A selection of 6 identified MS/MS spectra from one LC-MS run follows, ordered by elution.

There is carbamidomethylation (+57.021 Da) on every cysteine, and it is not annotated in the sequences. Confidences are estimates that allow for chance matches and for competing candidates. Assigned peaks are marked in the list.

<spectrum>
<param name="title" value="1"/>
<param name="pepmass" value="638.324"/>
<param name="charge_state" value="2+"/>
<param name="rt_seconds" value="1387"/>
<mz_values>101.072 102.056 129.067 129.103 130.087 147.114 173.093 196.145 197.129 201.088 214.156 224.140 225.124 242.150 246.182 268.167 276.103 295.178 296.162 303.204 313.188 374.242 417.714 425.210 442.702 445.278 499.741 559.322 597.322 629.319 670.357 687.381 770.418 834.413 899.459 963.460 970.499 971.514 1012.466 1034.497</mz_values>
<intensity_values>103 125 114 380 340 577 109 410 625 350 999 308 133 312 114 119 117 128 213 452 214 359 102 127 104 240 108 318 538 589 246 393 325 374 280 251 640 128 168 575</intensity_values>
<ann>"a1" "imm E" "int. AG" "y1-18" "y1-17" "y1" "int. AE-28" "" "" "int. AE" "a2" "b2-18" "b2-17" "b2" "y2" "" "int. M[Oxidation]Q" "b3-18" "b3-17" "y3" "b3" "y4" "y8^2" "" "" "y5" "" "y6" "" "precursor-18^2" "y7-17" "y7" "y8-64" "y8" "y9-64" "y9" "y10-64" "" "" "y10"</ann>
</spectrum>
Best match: QLAEM[Oxidation]QNAAGVK
Estimated confidence: 99%
Other candidates: none in contention
Monoisotopic mass: 1274.6289 Da
Backbone bonds with an ion: 10 of 11
Residues the ladder does not order: Q1-L2

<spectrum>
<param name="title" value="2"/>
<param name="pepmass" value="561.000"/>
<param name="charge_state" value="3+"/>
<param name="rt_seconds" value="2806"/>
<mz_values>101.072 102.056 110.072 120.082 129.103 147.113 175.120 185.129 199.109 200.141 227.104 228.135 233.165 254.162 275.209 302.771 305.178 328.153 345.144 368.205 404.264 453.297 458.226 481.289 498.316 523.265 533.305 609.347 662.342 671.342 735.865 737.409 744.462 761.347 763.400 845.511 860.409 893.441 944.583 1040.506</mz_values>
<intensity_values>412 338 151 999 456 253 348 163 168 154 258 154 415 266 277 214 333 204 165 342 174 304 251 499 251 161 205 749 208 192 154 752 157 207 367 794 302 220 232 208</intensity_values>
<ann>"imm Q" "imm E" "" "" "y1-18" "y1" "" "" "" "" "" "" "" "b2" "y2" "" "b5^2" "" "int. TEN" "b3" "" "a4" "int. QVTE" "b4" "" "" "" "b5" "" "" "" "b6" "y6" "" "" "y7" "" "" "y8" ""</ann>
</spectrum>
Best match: RPNLQQVTENLIKK
Estimated confidence: 99%
Other candidates: none in contention
Monoisotopic mass: 1679.9683 Da
Backbone bonds with an ion: 9 of 13
Residues the ladder does not order: R1-P2, E9-I12

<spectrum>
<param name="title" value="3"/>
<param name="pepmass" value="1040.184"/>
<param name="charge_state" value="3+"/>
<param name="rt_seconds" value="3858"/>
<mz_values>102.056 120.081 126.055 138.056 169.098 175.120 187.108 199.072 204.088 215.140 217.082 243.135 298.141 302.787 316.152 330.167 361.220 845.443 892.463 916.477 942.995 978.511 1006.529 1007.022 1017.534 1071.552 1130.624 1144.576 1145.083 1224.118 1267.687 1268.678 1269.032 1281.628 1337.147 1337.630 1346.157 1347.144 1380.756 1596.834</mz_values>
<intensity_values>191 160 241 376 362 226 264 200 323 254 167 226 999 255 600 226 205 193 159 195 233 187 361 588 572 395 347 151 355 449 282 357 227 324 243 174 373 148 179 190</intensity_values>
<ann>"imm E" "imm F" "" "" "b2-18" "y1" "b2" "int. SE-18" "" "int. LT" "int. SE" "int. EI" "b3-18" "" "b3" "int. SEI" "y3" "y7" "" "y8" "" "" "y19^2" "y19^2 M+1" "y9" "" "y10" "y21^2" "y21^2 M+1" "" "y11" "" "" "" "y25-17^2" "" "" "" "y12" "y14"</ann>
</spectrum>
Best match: VSEIEDGTFEGATSVSELHLTANQLESVR
Estimated confidence: 90%
Other candidates: none in contention
Monoisotopic mass: 3117.5102 Da
Backbone bonds with an ion: 13 of 28
Residues the ladder does not order: V1-S2, I4-T8, F9-E10, G11-V15, S16-E17, N23-E26, S27-V28

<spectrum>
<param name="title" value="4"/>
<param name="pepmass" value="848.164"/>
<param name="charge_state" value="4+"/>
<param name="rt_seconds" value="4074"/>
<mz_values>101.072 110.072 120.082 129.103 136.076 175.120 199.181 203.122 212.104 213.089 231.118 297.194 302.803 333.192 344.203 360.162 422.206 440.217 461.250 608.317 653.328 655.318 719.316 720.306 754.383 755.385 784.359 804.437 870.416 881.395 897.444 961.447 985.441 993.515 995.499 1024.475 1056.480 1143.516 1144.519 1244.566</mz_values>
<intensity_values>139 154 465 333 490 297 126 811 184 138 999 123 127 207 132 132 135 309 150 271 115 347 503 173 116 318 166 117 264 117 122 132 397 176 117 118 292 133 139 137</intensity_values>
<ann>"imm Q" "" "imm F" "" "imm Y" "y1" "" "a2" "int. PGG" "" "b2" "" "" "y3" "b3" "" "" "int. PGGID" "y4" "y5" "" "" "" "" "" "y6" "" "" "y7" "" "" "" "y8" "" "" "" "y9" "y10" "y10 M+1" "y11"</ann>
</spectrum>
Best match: MVIPGGIDVNTYLQKPSQGM[Oxidation]TSADDFFQGTR
Estimated confidence: 90%
Other candidates: none in contention
Monoisotopic mass: 3388.6068 Da
Backbone bonds with an ion: 12 of 30
From protein: Dihydropyrimidinase-related protein 1 (Crmp1, Q62950)
Residues the ladder does not order: M1-V2, P4-M20, G29-T30

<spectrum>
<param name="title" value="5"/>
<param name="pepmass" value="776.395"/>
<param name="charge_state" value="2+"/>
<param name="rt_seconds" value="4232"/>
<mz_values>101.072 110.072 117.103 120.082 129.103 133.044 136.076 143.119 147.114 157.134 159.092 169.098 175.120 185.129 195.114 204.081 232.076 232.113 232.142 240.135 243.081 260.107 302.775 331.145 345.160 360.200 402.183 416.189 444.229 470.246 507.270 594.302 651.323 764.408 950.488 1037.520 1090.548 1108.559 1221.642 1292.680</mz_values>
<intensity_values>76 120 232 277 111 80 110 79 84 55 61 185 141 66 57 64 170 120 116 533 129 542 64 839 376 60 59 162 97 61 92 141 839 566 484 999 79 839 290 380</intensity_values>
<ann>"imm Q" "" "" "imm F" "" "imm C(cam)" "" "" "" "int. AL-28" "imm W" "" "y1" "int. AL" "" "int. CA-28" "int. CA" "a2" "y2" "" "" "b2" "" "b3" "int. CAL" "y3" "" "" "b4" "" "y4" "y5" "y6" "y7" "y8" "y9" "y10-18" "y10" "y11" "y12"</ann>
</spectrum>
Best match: VCALASWLGSFQGR
Estimated confidence: 99%
Other candidates: none in contention
Monoisotopic mass: 1550.7664 Da
Backbone bonds with an ion: 12 of 13
Residues the ladder does not order: V1-C2

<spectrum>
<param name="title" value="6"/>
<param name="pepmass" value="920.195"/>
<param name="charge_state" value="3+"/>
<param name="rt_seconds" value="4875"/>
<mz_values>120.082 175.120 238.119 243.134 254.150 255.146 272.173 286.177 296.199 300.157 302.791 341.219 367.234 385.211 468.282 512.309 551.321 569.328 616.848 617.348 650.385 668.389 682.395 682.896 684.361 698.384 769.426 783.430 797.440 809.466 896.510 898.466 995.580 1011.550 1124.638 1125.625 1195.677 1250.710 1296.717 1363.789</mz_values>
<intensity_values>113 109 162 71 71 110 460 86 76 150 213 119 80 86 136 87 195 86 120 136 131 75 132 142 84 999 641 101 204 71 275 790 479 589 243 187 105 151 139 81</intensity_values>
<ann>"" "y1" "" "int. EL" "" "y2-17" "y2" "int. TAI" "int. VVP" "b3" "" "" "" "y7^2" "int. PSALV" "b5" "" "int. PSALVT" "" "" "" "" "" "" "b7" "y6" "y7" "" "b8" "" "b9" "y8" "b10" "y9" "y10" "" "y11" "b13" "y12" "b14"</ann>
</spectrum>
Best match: LGELVDGLVVPSALVTAILEAPVTEPR
Estimated confidence: 99%
Other candidates: none in contention
Monoisotopic mass: 2757.5528 Da
Backbone bonds with an ion: 17 of 26
Residues the ladder does not order: L1-E3, L4-V5, D6-G7, P11-A13, P22-E25

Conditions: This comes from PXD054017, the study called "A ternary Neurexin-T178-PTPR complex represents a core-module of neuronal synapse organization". The study covers Mus musculus and Rattus norvegicus. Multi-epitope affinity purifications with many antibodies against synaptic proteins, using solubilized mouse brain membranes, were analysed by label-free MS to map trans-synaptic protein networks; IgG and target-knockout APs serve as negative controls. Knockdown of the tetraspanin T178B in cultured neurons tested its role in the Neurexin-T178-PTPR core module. Proteolytic enzyme: trypsin. The peptide ions were fragmented by HCD.